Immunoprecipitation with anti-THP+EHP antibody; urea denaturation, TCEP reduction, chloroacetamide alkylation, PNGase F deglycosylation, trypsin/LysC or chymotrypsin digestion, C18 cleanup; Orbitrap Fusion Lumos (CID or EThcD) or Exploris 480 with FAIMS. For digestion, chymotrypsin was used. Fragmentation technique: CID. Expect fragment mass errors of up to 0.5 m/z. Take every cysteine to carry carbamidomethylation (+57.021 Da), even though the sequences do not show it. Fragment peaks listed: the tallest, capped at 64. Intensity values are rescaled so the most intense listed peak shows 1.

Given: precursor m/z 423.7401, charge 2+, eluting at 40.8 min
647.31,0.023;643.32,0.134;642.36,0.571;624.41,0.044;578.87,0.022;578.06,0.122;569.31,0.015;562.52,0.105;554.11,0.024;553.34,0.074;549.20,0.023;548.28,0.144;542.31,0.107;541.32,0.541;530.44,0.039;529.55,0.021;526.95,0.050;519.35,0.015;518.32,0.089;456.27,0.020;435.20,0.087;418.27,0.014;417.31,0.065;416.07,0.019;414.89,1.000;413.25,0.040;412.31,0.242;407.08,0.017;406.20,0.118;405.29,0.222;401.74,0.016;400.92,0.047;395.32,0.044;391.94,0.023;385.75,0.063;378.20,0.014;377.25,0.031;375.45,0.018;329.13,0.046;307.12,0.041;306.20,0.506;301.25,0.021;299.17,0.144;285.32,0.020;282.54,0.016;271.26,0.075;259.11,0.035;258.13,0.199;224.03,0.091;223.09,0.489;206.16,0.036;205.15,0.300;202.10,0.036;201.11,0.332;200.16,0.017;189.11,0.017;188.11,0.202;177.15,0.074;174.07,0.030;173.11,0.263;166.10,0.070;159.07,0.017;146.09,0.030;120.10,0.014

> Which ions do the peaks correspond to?
414.89 → p-H2O(2+)
642.36 → b6
541.32 → b5
306.20 → y2
205.15 → y1
412.31 → b4
188.11 → y1-NH3
299.17 → b3
548.28 → y4
643.32 → b6 13C
542.31 → b5 13C
435.20 → y3
271.26 → a3
395.32 → b4-NH3
624.41 → b6-H2O
413.25 → b4 13C
549.20 → y4 13C
647.31 → y5

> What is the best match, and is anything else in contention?
- KAVLETW 99%

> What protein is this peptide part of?
Cholesteryl ester transfer protein (CETP, P11597), residues 310 to 316.